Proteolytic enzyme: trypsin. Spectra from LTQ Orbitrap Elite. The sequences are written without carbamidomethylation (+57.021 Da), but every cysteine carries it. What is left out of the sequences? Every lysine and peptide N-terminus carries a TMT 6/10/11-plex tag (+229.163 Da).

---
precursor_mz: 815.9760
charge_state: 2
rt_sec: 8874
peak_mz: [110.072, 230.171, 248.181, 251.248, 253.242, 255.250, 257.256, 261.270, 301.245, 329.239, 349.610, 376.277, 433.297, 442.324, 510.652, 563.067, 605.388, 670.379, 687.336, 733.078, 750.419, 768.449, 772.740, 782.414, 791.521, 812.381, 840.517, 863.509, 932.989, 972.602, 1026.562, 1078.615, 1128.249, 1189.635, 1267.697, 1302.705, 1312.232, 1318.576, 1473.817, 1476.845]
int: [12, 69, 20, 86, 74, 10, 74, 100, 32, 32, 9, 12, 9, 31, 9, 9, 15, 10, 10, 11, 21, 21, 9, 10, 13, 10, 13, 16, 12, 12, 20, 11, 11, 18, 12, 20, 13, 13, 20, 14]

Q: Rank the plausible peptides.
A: VIYYITGESK, probability 0.99

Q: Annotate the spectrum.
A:
376.277,y(1)
750.419,y(5)
863.509,y(6)
1026.562,y(7)
1189.635,y(8)
1302.705,y(9)
329.239,b(1)
442.324,b(2)
605.388,b(3)
768.449,b(4)
301.245,a(1)
230.171,cleaved tag